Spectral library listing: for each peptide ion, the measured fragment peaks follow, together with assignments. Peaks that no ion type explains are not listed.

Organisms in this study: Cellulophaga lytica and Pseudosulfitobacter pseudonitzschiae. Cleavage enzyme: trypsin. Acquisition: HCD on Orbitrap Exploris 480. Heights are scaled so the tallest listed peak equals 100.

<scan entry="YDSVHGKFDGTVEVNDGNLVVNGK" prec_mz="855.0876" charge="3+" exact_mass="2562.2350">
<productMz>110.07 129.10 136.08 147.11 186.12 201.12 204.13 229.12 251.10 279.10 301.15 318.18 348.12 366.13 400.22 417.25 447.19 516.32 525.24 574.26 595.27 602.26 604.27 629.40 644.80 653.81 659.27 709.32 718.33 743.44 758.86 767.86 787.38 800.46 824.88 849.42 882.40 915.49 934.44 967.93 981.50 1011.52 1012.51 1015.95 1024.48 1029.53 1041.52 1049.47 1065.50 1106.49 1111.58 1128.60 1189.53 1207.54 1239.63 1240.63 1257.64 1306.61 1356.72 1435.65</productMz>
<h>11 10 24 6 5 12 25 12 9 19 13 61 12 16 5 67 8 35 7 13 31 27 24 14 27 27 6 23 68 6 10 22 11 47 7 12 14 42 9 18 6 6 21 6 16 100 8 16 5 7 8 42 9 15 7 10 36 16 6 15</h>
<assignment>"imm H" "y1-H2O" "imm Y" "y1" "y2-H2O" "int. TV" "y2" "int. VE" "a2" "b2" "y3-NH3" "y3" "b3-H2O" "b3" "y4-NH3" "y4" "b4-H2O" "y5" "b9^2" "a5" "b11-H2O^2" "b5" "b11^2" "y6" "b12-H2O^2" "b12^2" "b6" "b13-H2O^2" "b13^2" "y7" "b14-H2O^2" "b14^2" "b7" "y8" "b15^2" "p-NH3^3" "b16^2" "y9" "b8" "b18^2" "y19^2" "y10-H2O" "y10-NH3" "b19-NH3^2" "b19^2" "y10" "y20-NH3^2" "b9" "b20-NH3^2" "b10" "y11-NH3" "y11" "b11-H2O" "b11" "y12-H2O" "y12-NH3" "y12" "b12" "y13" "b13"</assignment>
</scan>
Confidence: 0.99

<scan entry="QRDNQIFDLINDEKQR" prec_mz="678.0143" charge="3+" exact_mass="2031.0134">
<productMz>101.07 120.08 175.12 263.10 268.14 271.66 280.66 285.17 303.18 312.65 313.14 321.65 338.18 369.19 369.68 376.19 378.19 386.68 395.20 431.27 443.21 451.74 500.24 500.73 508.28 509.24 514.24 543.28 556.78 557.27 560.31 565.79 614.30 624.28 625.27 639.33 642.30 657.33 672.01 672.34 675.34 695.87 727.39 737.37 738.35 755.38 771.38 772.36 789.39 885.44 902.47 998.53 999.47 1000.46 1015.55 1017.48 1112.56 1130.57 1215.66 1243.64 1260.62 1277.65</productMz>
<h>3 25 8 9 2 3 3 2 7 3 4 21 3 2 5 7 11 2 16 9 4 18 9 10 13 38 7 3 2 4 16 11 3 2 5 8 61 2 9 21 23 2 9 2 6 38 3 18 100 8 52 3 5 5 14 61 3 54 2 6 3 18</h>
<assignment>"a1" "imm F" "y1" "int. FD" "b2-NH3" "y4-H2O^2" "y4^2" "b2" "y2" "b5-H2O^2" "b5-NH3^2" "b5^2" "y5^2" "b6-H2O^2" "b6-NH3^2" "int. IFD" "b6^2" "y6-NH3^2" "y6^2" "y3" "b7-NH3^2" "y7^2" "b8-H2O^2" "b8-NH3^2" "y8^2" "b8^2" "b4" "y4-NH3" "b9-H2O^2" "b9-NH3^2" "y4" "b9^2" "a5" "b5-H2O" "b5-NH3" "y10^2" "b5" "y5-H2O" "p-H2O^3" "p-NH3^3" "y5" "y11^2" "a6" "b6-H2O" "b6-NH3" "b6" "y6-H2O" "y6-NH3" "y6" "y7-NH3" "y7" "y8-NH3" "b8-H2O" "b8-NH3" "y8" "b8" "b9-H2O" "b9" "a10" "b10" "y10-NH3" "y10"</assignment>
</scan>
Confidence: 0.99

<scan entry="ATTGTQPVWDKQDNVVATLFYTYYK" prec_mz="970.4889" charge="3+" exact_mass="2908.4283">
<productMz>101.07 120.08 129.10 136.08 145.10 147.11 159.09 230.11 233.17 256.13 261.16 310.18 388.18 414.20 432.21 473.24 498.24 542.26 560.27 574.28 626.33 737.35 763.35 821.41 884.42 942.47 964.48 984.49 997.50 1077.54 1098.55 1167.09 1167.58 1169.58 1175.60 1231.13 1268.68</productMz>
<h>9 9 15 26 10 10 23 9 14 19 33 14 10 22 10 17 14 34 25 22 10 28 8 8 39 10 10 15 20 15 37 15 26 75 57 15 100</h>
<assignment>"imm Q" "imm F" "y1-H2O" "imm Y" "a2" "y1" "imm W" "int. TQ" "int. LF-CO" "b3-H2O" "int. LF" "y2" "int. TGTQ" "b5-H2O" "b5" "y3" "int. PVWD" "b6-H2O" "b6" "y4" "y10-NH3^2" "y5" "b14-NH3^2" "b15^2" "y6" "b9" "p-H2O^3" "y16^2" "y7" "y17^2" "y8" "y19-NH3^2" "b11-H2O" "y9" "y19^2" "y20-NH3^2" "y10"</assignment>
</scan>
Confidence: 0.99

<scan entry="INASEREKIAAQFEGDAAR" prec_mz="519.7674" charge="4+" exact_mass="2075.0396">
<productMz>101.07 102.05 115.09 120.08 143.08 158.09 175.12 186.09 200.10 200.14 211.11 228.13 229.13 246.16 249.12 271.14 277.12 299.17 317.19 432.22 455.74 464.75 489.24 592.33 600.27 616.98 618.28 638.84 647.35 647.84 654.99 656.35 721.37 747.34 765.35 800.39 876.38 893.41 928.49 964.45 1035.49</productMz>
<h>8 21 3 54 3 8 12 5 3 5 5 16 3 7 5 3 5 4 35 14 3 5 100 5 14 9 46 3 3 6 18 10 3 3 32 3 5 7 5 4 4</h>
<assignment>"imm Q" "imm E" "int. AA-CO" "imm F" "int. AA" "y1-NH3" "y1" "int. NA" "int. AQ" "a2" "b2-NH3" "b2" "y2-NH3" "y2" "int. FE-CO" "int. AAQ" "int. FE" "b3" "y3" "y4" "b8-H2O^2" "b8^2" "y5" "b11^2" "y6-H2O" "y17^3" "y6" "y12^2" "b12-H2O^2" "b12-NH3^2" "y18^3" "b12^2" "b13-NH3^2" "y7-H2O" "y7" "b7" "y8-NH3" "y8" "b8" "y9" "y10"</assignment>
</scan>
Confidence: 0.99

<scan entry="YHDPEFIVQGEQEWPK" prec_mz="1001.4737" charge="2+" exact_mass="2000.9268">
<productMz>110.07 129.10 136.08 147.11 159.09 244.17 273.13 301.13 398.14 416.16 430.24 642.25 722.34 789.32 873.41 902.41 919.94 983.46 984.45 1100.54 1129.52 1213.61 1360.67 1572.70 1586.79 1701.80</productMz>
<h>13 25 12 12 14 33 14 82 10 100 9 8 21 11 19 26 12 10 19 29 9 11 14 8 57 21</h>
<assignment>"imm H" "y1-H2O" "imm Y" "y1" "imm W" "y2" "a2" "b2" "b3-H2O" "b3" "y3" "b5" "b12^2" "b6" "y7" "b7" "y15^2" "b8-H2O" "y8-NH3" "y9" "b9" "y10" "y11" "b13" "y13" "y14"</assignment>
</scan>
Confidence: 0.99

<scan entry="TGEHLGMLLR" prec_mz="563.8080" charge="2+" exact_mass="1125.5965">
<productMz>102.06 110.07 131.08 159.08 175.12 223.16 249.10 251.15 267.11 270.11 271.18 288.12 288.20 324.13 397.18 401.29 407.17 420.25 425.18 475.77 484.77 510.27 513.28 520.25 532.32 538.26 554.80 589.35 595.28 702.43 726.32 952.50 968.53</productMz>
<h>4 21 3 6 22 4 3 7 6 3 3 4 3 5 16 6 4 55 24 10 8 14 15 3 8 17 15 100 4 65 4 3 3</h>
<assignment>"imm E" "imm H" "a2" "b2" "y1" "int. HL-CO" "int. EH-H2O" "int. HL" "int. EH" "b3-H2O" "y2-NH3" "b3" "y2" "int. GEH" "a4" "y3" "b4-H2O" "y7^2" "b4" "y8-H2O^2" "y8^2" "a5" "y9^2" "b5-H2O" "y4" "b5" "p-H2O^2" "y5" "b6" "y6" "b7" "b9" "y8"</assignment>
</scan>
Confidence: 0.99